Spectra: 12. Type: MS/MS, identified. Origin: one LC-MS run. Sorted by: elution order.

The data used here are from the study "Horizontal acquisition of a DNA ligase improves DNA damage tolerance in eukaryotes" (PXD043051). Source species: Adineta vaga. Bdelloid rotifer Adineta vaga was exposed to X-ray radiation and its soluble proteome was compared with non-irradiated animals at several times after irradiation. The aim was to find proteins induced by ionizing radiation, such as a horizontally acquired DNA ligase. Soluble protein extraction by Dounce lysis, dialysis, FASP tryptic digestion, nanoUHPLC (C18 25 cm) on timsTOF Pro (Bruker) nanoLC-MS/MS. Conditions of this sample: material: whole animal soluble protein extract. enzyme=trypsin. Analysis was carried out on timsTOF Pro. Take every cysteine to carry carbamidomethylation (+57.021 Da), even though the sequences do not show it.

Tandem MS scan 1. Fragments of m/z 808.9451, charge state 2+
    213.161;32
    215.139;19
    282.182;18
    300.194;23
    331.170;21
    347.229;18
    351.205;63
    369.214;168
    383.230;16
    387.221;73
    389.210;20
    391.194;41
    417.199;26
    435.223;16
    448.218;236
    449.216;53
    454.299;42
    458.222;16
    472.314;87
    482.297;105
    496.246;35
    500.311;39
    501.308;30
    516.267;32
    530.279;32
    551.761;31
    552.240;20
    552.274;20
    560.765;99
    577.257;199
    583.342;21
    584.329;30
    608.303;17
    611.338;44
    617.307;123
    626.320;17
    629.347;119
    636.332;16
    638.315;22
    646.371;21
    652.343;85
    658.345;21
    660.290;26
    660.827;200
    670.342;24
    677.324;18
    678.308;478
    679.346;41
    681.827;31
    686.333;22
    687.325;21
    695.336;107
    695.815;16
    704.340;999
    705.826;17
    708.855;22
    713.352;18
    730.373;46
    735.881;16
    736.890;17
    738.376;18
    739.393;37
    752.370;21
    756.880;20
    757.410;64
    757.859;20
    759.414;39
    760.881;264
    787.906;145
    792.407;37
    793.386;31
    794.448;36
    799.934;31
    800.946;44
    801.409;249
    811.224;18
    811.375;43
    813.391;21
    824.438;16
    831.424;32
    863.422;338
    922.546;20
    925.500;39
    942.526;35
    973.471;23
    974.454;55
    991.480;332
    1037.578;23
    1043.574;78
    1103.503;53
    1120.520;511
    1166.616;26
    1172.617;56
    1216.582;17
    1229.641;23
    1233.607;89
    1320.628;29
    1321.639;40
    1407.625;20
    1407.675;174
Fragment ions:
- y3 +SLK, 347.229
- y7, 794.448
- y8 +K, 922.546
- y9 +D, 1037.578
- y10 +E, 1166.616
- y11++ +H, 652.343
- y13++ +TI, 759.414
- b6, 695.336
- b12++, 679.346
- b13++ +L, 735.881
- b6-H2O, 677.324
- b12-H2O++, 670.342
- p-H2O++, 799.934
Best match: VTIHEDKPNVHSLK (highly likely)
Error: +4.6 ppm
Bond coverage: 9 of 13
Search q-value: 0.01

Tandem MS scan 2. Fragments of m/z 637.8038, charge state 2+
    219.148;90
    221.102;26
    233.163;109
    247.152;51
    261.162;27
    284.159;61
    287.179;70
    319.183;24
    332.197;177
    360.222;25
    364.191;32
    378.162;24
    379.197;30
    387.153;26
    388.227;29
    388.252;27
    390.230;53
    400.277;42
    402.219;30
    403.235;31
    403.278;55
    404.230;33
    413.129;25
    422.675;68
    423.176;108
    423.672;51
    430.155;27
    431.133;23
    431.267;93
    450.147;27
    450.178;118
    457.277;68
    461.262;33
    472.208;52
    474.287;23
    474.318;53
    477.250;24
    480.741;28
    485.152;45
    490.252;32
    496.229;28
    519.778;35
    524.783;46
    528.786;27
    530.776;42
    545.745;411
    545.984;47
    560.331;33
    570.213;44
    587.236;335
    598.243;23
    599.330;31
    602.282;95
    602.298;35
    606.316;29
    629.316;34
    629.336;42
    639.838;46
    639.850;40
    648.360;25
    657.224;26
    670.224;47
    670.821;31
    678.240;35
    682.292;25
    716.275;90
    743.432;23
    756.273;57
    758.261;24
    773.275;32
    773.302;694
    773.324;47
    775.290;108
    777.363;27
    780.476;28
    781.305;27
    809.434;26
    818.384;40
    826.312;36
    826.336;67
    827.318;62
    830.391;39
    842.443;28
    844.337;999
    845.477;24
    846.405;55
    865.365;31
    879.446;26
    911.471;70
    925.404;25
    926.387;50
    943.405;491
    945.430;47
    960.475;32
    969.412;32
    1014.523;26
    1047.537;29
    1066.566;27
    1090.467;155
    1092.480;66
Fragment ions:
- y3 +CDR, 450.178
- y4 +H, 587.236
- y5 +E, 716.275
- y6 +G, 773.302
- y6++, 387.153
- y7 +A, 844.337
- y7++, 422.675
- y8 +V, 943.405
- y8++, 472.208
- y9 +F, 1090.467
- y9++, 545.745
- y10++ +L, 602.282
- b3 +ALF, 332.197
- b4 +V, 431.267
- y4-NH3, 570.213
- y6-NH3, 756.273
- y7-H2O, 826.336
- y7-NH3, 827.318
- y8-H2O, 925.404
- y8-NH3, 926.387
- int LF-CO, 233.163
- int LF, 261.162
Best match: ALFVAGEHCDR (almost certain)
Error: +4.5 ppm
Bond coverage: 8 of 10
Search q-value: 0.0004

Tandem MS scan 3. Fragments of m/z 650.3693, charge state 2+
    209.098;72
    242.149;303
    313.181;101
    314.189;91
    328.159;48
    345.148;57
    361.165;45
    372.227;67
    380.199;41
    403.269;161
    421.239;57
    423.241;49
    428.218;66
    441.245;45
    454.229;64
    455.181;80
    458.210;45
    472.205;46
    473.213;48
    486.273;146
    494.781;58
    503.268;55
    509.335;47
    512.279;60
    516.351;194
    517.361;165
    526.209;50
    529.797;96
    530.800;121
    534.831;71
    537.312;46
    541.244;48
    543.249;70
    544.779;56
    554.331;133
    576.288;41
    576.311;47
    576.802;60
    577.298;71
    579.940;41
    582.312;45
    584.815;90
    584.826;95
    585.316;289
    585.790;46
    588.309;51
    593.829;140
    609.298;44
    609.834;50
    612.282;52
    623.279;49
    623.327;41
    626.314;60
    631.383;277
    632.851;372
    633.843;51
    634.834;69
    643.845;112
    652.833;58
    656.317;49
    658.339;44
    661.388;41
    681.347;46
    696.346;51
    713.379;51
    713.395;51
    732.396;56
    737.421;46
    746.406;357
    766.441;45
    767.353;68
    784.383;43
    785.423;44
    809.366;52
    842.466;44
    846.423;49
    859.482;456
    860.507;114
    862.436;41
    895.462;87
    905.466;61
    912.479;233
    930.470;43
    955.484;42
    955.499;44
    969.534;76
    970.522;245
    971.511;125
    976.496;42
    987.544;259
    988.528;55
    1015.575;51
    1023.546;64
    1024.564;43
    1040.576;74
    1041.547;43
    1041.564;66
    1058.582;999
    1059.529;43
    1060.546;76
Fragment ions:
- y3 +KQK, 403.269
- y4 +L, 516.351
- y5 +D, 631.383
- y6 +D, 746.406
- y7 +L, 859.482
- y8 +Q, 987.544
- y9 +A, 1058.582
- y9++, 529.797
- y10++ +Q, 593.829
- b2 +LQ, 242.149
- b3 +A, 313.181
- b4 +Q, 441.245
- b5 +L, 554.331
- b7 +DD, 784.383
- y7-NH3, 842.466
- y7-H2O++, 421.239
- y8-H2O, 969.534
- y8-NH3, 970.522
- y9-H2O, 1040.576
- y9-NH3, 1041.564
- y10-H2O++, 584.815
- y10-NH3++, 585.316
- b4-H2O, 423.241
- b5-NH3, 537.312
- b7-NH3, 767.353
- int QAQ, 328.159
- int QLDD, 472.205
Best match: LQAQLDDLKQK (almost certain)
Error: +3.6 ppm
Bond coverage: 8 of 10
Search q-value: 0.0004
Source protein: Uncharacterized protein (XAT740_LOCUS17889, A0A814NL93)

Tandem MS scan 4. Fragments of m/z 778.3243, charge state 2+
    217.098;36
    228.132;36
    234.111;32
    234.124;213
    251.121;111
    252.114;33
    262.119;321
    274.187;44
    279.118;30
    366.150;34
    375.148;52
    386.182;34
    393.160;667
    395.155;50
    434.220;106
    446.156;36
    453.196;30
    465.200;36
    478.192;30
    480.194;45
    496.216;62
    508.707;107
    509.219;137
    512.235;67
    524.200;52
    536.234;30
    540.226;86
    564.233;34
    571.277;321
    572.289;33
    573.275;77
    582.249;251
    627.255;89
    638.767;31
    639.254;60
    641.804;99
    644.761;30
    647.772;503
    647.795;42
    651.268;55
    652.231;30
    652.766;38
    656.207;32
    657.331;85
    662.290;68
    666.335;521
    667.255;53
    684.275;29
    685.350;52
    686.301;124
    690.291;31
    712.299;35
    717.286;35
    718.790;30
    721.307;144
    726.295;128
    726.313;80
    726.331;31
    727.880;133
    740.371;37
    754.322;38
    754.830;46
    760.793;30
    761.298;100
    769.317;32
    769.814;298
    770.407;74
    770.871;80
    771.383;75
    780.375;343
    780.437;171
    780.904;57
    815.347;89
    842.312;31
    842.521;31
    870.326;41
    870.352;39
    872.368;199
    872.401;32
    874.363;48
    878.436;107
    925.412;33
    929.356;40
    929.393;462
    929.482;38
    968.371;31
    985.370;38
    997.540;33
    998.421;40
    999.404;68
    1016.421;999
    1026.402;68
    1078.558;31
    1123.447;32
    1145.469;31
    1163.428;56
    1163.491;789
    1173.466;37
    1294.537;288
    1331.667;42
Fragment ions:
- y2 +VR, 274.187
- y3 +C, 434.220
- y4 +H, 571.277
- y5 +D, 686.301
- y6 +E, 815.347
- y7 +G, 872.368
- y8 +G, 929.393
- y8++, 465.200
- y9 +S, 1016.421
- y9++, 508.707
- y10 +F, 1163.491
- y10++, 582.249
- y11 +M, 1294.537
- y11++, 647.772
- y12++ +F, 721.307
- b2 +NF, 262.119
- b3 +M, 393.160
- b4 +F, 540.226
- b5 +S, 627.255
- b6 +G, 684.275
- b8 +GE, 870.352
- b9 +D, 985.370
- y9-H2O, 998.421
- y9-NH3, 999.404
- y10-H2O, 1145.469
- y11-H2O++, 638.767
- y11-NH3++, 639.254
- y12-H2O++, 712.299
- b3-H2O, 375.148
- b6-NH3, 667.255
- a2, 234.124
- a4, 512.235
- p-H2O++, 769.317
- p-NH3++, 769.814
- int FM-CO, 251.121
- int FM, 279.118
- int MFS, 366.150
Best match: NFMFSGGEDHCVR (almost certain)
Error: -0.2 ppm
Bond coverage: 11 of 12
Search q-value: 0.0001

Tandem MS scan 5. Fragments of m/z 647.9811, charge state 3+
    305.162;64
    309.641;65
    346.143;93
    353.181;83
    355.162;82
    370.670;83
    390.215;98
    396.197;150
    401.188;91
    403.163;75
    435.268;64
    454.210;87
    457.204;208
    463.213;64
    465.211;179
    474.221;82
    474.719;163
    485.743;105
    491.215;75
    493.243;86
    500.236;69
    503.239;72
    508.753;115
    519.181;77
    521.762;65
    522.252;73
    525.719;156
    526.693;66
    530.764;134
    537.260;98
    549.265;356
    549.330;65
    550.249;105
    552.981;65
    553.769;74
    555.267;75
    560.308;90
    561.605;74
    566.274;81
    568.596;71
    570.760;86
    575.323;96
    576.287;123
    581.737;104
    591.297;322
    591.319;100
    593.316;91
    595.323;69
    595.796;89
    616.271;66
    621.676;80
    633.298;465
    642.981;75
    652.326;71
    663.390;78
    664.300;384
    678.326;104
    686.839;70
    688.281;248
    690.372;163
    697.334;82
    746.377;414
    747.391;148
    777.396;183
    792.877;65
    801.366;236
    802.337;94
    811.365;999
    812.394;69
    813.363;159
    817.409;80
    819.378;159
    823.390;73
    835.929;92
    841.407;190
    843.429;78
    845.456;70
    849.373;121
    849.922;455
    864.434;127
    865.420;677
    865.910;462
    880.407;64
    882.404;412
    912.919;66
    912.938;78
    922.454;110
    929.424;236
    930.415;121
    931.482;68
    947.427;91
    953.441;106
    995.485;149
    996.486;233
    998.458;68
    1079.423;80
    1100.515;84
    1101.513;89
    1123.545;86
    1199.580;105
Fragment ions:
- y4, 549.265
- y5 +D, 664.300
- y6 +F, 811.365
- y7 +A, 882.404
- y8 +L, 995.485
- y9 +Q, 1123.545
- y14++, 849.922
- b7, 819.378
- b8 +Q, 947.427
- b8++, 474.221
- b9++ +L, 530.764
- b10++ +A, 566.274
- b12++ +FD, 697.334
- y9-NH3++, 553.769
- y13-NH3++, 792.877
- y14-NH3++, 841.407
- b6-H2O, 688.281
- b7-H2O, 801.366
- b7-NH3, 802.337
- b7-H2O++, 401.188
- b8-H2O, 929.424
- b8-NH3, 930.415
- b8-H2O++, 465.211
- b9-H2O++, 521.762
- b9-NH3++, 522.252
- int ICE, 403.163
- int PNHNL, 576.287
Best match: ENPNHNLQLAFDICEK (highly likely)
Error: +8.4 ppm
Bond coverage: 7 of 15
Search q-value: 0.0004
Probable second peptide in the scan: LMEMHGESYSSVTVDEK (3+), giving y5 591.297, y6 690.372, y7 777.396, y8 864.434

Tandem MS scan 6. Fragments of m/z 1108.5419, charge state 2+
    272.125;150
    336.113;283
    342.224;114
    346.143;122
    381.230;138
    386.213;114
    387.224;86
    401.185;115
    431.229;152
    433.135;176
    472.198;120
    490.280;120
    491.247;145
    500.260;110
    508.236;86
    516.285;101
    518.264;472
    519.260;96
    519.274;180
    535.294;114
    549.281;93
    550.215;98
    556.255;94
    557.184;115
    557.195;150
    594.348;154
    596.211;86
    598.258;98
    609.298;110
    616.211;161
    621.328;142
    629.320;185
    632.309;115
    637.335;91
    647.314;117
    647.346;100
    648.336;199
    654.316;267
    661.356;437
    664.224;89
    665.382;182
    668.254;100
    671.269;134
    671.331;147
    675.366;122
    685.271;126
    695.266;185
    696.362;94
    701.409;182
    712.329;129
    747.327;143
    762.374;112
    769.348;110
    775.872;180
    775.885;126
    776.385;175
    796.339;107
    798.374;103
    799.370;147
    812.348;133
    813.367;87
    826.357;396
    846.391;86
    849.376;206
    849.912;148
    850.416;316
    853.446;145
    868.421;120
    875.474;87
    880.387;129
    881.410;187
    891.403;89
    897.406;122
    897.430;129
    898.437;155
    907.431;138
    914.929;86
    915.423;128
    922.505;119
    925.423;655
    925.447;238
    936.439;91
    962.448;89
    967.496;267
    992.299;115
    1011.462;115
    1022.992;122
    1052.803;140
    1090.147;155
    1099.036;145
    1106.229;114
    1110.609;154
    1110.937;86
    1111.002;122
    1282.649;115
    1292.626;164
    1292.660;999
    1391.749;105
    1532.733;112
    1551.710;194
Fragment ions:
- y3 +PHK, 381.230
- y6 +ANV, 665.382
- y9 +SSQ, 967.496
- y12 +PLD, 1292.660
- y13 +V, 1391.749
- y13++, 696.362
- b3 +VGD, 272.125
- b5 +YY, 598.258
- b14, 1551.710
- y6-NH3, 648.336
- b6-NH3, 695.266
- b8-NH3, 907.431
Best match: VGDYYNLVPLDSSQANVPHK (highly likely)
Error: -9.8 ppm
Bond coverage: 7 of 19
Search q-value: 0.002

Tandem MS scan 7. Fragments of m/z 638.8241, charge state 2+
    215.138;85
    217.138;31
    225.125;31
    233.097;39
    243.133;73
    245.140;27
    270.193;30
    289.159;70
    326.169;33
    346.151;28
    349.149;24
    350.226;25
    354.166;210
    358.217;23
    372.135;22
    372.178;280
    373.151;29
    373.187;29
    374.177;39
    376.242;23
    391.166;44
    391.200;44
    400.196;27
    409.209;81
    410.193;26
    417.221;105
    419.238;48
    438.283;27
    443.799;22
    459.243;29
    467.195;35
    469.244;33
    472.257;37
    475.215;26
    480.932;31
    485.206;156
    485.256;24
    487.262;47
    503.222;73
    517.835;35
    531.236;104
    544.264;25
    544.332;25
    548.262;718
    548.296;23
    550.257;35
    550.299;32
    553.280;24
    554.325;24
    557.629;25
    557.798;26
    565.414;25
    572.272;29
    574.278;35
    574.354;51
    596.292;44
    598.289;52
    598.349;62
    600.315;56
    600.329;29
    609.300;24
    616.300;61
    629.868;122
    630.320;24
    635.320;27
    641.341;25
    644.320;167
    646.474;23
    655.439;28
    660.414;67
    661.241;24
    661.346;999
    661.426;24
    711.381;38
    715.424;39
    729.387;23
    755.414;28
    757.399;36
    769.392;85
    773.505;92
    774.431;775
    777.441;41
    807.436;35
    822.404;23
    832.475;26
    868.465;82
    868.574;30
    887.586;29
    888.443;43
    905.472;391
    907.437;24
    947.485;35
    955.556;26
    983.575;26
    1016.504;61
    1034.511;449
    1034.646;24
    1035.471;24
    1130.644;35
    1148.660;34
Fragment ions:
- y2 +NR, 289.159
- y3 +Q, 417.221
- y4 +M, 548.262
- y5 +L, 661.346
- y6 +L, 774.431
- y7 +M, 905.472
- y8 +E, 1034.511
- b2 +EL, 243.133
- b3 +E, 372.178
- b4 +M, 503.222
- b5 +L, 616.300
- b6 +L, 729.387
- y3-NH3, 400.196
- y4-NH3, 531.236
- y5-NH3, 644.320
- y6-NH3, 757.399
- y7-NH3, 888.443
- y8-H2O, 1016.504
- b2-H2O, 225.125
- b3-H2O, 354.166
- b4-H2O, 485.206
- b5-H2O, 598.289
- b6-H2O, 711.381
- a2, 215.138
- int MLL, 358.217
- int LEM, 374.177
- int LEML, 487.262
Best match: ELEMLLMQNR (almost certain)
Error: +1.7 ppm
Bond coverage: 7 of 9
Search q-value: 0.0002

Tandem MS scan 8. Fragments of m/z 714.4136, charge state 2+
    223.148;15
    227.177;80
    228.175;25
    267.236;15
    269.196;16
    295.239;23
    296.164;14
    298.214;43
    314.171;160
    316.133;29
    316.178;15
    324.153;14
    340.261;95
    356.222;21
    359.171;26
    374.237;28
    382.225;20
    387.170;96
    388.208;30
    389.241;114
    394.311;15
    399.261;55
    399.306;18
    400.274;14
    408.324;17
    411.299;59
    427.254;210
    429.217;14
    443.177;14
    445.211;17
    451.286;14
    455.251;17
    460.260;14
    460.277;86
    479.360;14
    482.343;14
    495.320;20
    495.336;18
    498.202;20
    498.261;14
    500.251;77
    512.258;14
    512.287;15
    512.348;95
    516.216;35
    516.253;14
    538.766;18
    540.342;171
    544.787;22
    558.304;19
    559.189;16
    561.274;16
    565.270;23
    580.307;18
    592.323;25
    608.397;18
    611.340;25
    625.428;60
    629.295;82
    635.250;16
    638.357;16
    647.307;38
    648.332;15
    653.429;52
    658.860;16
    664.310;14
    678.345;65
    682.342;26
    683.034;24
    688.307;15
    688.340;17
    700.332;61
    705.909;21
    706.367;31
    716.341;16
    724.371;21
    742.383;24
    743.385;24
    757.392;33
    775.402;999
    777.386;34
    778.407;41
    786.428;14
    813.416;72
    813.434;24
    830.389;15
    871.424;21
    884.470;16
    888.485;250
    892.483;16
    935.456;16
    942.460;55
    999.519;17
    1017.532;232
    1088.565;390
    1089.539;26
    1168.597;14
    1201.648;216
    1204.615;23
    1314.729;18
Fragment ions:
- y3 +IEK, 389.241
- y4 +A, 460.277
- y6 +SM, 678.345
- y7 +P, 775.402
- y7++, 388.208
- y8 +L, 888.485
- y9 +E, 1017.532
- y10 +A, 1088.565
- y10++, 544.787
- y11 +I, 1201.648
- y12 +L, 1314.729
- b2 +IL, 227.177
- b3 +I, 340.261
- b4 +A, 411.299
- b5 +E, 540.342
- b6 +L, 653.429
- y7-H2O, 757.392
- y9-H2O, 999.519
- y11-H2O++, 592.323
- a5, 512.348
- a6, 625.428
- p-NH3++, 705.909
- int IAE-H2O, 296.164
- int LIA, 298.214
- int IAE, 314.171
- int PSM, 316.133
- int PSMA, 387.170
- int LIAE, 427.254
- int LPSM, 429.217
- int MAIE, 445.211
- int PSMAI, 500.251
- int PSMAIE, 629.295
Best match: ILIAELPSMAIEK (almost certain)
Error: +1.5 ppm
Bond coverage: 9 of 12
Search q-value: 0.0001

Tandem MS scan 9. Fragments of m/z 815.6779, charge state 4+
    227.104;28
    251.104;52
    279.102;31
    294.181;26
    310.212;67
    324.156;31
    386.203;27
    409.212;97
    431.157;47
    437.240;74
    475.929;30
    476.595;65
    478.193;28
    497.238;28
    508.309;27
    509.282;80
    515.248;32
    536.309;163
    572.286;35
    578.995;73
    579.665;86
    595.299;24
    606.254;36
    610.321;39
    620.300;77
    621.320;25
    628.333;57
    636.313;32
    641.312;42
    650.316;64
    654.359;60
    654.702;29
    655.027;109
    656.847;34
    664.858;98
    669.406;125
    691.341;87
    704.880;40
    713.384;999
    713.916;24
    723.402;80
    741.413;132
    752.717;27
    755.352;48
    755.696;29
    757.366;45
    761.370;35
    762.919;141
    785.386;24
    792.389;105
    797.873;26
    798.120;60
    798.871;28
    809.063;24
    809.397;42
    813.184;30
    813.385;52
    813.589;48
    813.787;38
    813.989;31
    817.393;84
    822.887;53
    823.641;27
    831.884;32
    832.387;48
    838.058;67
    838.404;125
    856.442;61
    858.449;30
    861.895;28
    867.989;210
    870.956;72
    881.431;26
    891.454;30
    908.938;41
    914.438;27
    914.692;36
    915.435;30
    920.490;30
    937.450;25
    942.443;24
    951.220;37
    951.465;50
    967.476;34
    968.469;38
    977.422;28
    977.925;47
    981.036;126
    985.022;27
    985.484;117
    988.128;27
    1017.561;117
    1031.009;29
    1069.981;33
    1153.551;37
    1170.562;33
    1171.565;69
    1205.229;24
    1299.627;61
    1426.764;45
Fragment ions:
- y6, 669.406
- y9 +PNH, 1017.561
- y9++, 509.282
- y12++ +PVD, 664.858
- y13++ +P, 713.384
- y13+++, 475.929
- y14++ +V, 762.919
- y16++ +PL, 867.989
- y16+++, 578.995
- y18++ +PE, 981.036
- y18+++, 654.359
- b3 +EKQ, 386.203
- b4 +E, 515.248
- b5 +L, 628.333
- b6 +I, 741.413
- b7 +D, 856.442
- b8 +E, 985.484
- b9 +W, 1171.565
- b10 +Q, 1299.627
- b10++, 650.316
- y13-NH3++, 704.880
- b4-H2O, 497.238
- b5-H2O, 610.321
- b6-H2O, 723.402
- b8-H2O, 967.476
- b8-NH3, 968.469
- b9-H2O, 1153.551
- b10-H2O++, 641.312
- int PE, 227.104
- int VPP, 294.181
- int PLV, 310.212
- int PEP, 324.156
- int PPVD, 409.212
- int DEW, 431.157
- int PEPL, 437.240
- int PEPLV, 536.309
Best match: EKQELIDEWQPEPLVPPVDPNHPALNVR (almost certain)
Error: +4.6 ppm
Bond coverage: 14 of 27
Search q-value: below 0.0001
Source protein: Serine palmitoyltransferase 1 (XAT740_LOCUS38767, A0A815RZQ2)

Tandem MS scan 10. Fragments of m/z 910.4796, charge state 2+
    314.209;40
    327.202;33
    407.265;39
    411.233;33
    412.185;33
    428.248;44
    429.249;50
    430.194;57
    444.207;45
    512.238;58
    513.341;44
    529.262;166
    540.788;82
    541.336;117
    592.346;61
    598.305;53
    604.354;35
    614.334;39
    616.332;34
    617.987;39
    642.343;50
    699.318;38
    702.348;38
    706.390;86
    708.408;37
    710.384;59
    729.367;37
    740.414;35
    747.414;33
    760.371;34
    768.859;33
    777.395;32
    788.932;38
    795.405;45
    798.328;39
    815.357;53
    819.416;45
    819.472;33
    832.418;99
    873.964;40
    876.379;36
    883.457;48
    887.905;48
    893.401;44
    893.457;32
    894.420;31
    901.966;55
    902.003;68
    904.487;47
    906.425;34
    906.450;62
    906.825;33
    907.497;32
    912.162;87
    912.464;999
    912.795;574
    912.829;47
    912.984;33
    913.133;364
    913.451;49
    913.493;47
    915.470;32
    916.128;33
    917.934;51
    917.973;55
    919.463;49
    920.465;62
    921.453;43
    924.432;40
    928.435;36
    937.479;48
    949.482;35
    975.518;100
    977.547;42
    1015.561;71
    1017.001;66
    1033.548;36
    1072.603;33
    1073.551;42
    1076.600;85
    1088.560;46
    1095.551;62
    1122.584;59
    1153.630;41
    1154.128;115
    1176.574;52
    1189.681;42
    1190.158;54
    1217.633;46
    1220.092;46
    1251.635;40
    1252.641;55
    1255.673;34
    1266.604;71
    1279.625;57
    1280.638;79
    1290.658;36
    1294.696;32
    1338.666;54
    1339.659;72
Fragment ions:
- y3 +FIK, 407.265
- y5 +GQ, 592.346
- y6 +N, 706.390
- y7 +L, 819.472
- y10 +WNC, 1279.625
- b3 +TLV, 314.209
- b4 +N, 428.248
- b5 +L, 541.336
- b6-NH3, 710.384
- a5, 513.341
- p-NH3++, 901.966
- y10 isotope, 1280.638
Best match: TLVNLWNCLNGQFIK (highly likely)
Error: -0.2 ppm
Bond coverage: 7 of 14
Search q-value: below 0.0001

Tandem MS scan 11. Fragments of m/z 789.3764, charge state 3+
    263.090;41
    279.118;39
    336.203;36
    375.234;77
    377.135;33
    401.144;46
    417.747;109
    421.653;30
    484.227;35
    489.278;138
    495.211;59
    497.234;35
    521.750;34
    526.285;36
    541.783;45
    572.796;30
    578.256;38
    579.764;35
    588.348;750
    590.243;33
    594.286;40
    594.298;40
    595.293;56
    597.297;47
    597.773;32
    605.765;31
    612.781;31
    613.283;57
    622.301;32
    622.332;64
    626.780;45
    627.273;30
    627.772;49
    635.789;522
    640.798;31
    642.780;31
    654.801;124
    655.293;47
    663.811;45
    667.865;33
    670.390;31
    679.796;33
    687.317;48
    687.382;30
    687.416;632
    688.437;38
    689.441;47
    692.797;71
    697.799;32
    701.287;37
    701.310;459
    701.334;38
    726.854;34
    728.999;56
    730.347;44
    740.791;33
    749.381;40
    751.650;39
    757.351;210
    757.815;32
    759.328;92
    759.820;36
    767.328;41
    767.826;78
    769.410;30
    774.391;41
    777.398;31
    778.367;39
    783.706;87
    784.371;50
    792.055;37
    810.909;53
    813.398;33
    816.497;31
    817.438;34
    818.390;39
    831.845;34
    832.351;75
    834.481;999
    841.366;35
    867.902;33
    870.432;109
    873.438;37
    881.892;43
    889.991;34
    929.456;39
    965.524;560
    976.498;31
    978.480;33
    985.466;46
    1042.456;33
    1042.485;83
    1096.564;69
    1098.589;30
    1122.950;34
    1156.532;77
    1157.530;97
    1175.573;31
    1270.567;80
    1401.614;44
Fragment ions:
- y3 +SLR, 375.234
- y4 +N, 489.278
- y5 +V, 588.348
- y6 +V, 687.416
- y7 +F, 834.481
- y7++, 417.747
- y8 +M, 965.524
- y9 +M, 1096.564
- b5, 594.286
- b6 +Y, 757.351
- b7 +L, 870.432
- b8 +D, 985.466
- b9 +G, 1042.485
- b9++, 521.750
- b10 +N, 1156.532
- b11 +N, 1270.567
- b11++, 635.789
- b12 +M, 1401.614
- b12++, 701.310
- y6-NH3, 670.390
- y10-NH3++, 597.297
- b8-H2O++, 484.227
- b11-H2O++, 626.780
- b11-NH3++, 627.273
- b12-NH3++, 692.797
- b13-H2O++, 757.815
- b14-NH3++, 831.845
- p-NH3+++, 783.706
- int MM, 263.090
- int MF, 279.118
- int DGNN, 401.144
- b10 isotope, 1157.530
Best match: DIEHVYLDGNNMMFVVNSLR (almost certain)
Error: -5.1 ppm
Bond coverage: 13 of 19
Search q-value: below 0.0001
Source protein: CUE domain-containing protein (EDS130_LOCUS15479, A0A814HNT0)

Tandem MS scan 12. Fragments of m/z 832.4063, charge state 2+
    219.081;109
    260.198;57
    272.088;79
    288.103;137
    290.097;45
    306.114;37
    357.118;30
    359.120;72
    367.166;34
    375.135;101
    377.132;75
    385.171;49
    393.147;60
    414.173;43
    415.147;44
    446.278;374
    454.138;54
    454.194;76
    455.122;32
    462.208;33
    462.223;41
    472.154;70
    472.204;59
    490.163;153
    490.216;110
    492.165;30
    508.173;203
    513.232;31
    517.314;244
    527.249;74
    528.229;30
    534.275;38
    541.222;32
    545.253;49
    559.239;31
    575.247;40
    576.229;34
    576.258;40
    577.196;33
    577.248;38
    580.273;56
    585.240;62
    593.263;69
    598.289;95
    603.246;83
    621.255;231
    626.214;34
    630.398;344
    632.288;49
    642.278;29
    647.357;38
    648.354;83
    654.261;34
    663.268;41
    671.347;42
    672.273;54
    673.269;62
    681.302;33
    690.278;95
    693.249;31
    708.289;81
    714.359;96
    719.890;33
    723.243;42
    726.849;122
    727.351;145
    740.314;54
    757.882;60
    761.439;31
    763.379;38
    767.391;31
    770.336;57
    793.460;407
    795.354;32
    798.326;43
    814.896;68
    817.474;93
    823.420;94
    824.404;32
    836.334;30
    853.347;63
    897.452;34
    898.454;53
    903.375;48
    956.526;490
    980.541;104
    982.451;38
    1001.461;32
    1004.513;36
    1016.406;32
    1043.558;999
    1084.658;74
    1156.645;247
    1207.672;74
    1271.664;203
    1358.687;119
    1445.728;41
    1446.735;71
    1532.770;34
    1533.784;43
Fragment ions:
- y2 +LK, 260.198
- y3 +W, 446.278
- y4 +A, 517.314
- y5 +L, 630.398
- y6 +Y, 793.460
- y7 +Y, 956.526
- y8 +S, 1043.558
- y9 +L, 1156.645
- y10 +D, 1271.664
- y11 +S, 1358.687
- y12 +S, 1445.728
- y13 +S, 1532.770
- b2 +MS, 219.081
- b3 +S, 306.114
- b4 +S, 393.147
- b5 +D, 508.173
- b6 +L, 621.255
- b7 +S, 708.289
- y11-NH3++, 671.347
- y12-H2O++, 714.359
- y13-H2O++, 757.882
- b3-H2O, 288.103
- b4-H2O, 375.135
- b5-H2O, 490.163
- b6-H2O, 603.246
- b7-H2O, 690.278
- b8-H2O, 853.347
- b9-H2O, 1016.406
- a6, 593.263
- int SSD-H2O, 272.088
- int SSD, 290.097
- int SSSD, 377.132
- int LSYY, 527.249
- int YLAW, 534.275
- y12 isotope, 1446.735
- y13 isotope, 1533.784
Best match: MSSSDLSYYLAWLK (almost certain)
Error: +1.0 ppm
Bond coverage: 12 of 13
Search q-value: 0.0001